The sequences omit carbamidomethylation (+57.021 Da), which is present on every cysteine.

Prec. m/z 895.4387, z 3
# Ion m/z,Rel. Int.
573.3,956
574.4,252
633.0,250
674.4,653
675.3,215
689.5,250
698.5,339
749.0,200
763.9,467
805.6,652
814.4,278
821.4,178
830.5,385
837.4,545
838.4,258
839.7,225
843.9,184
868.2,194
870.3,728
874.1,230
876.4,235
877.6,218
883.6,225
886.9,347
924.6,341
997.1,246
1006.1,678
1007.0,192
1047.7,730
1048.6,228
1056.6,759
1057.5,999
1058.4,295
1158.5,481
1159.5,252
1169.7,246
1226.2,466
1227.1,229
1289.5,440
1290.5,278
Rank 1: IPVIHGDTTTCSIMTYGYTPELSK
P(correct): 90%
Alternative assignments: none close
Elemental formula: C118H186N28O39S2
Explained intensity: 72%
Cleavages seen: 8 of 23
Measured neutral mass: 2683.294 Da
Order not shown by the fragments: I1-I13, Y16-G17, P20-E21, S23-K24
Ion assignments: 573.3 -> y5; 574.4 -> y5+i; 633.0 -> b12-H2O²⁺; 674.4 -> y6; 675.3 -> y6+i; 689.5 -> b13-H2O²⁺; 698.5 -> b13²⁺; 763.9 -> b14²⁺; 814.4 -> b15²⁺; 837.4 -> y7; 838.4 -> y7+i; 886.9 -> b16-H2O²⁺; 924.6 -> b17²⁺; 997.1 -> b18-H2O²⁺; 1006.1 -> b18²⁺; 1047.7 -> b19-H2O²⁺; 1056.6 -> b19²⁺; 1057.5 -> y9; 1058.4 -> y9+i; 1158.5 -> y10; 1159.5 -> y10+i; 1169.7 -> b21²⁺; 1226.2 -> b22²⁺; 1289.5 -> y11; 1290.5 -> y11+i

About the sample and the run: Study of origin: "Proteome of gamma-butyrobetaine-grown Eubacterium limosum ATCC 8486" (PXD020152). The sample derives from Eubacterium limosum. Proteome of Eubacterium limosum grown on gamma-butyrobetaine to identify enzymes for its demethylation. Four biological replicate cultures were analyzed; comparison to lactate-grown cells comes from earlier datasets. Cells lysed (RIPA, urea/thiourea), TCA precipitated, reduced, alkylated, trypsin digested; online 2D LC (high-pH C18 in 8 fractions, then low-pH C18) on Orbitrap Fusion, data-dependent MS/MS. Experimental condition: strain: ATCC 8486; genome: CP019962.1; material: cells; treatment: gamma-butyrobetaine as growth substrate; dose: 50 mM; medium: defined anaerobic low salt medium. Protein cleavage by trypsin. Run on Orbitrap Fusion. Fragments were measured at unit resolution, so match them within 0.5 m/z.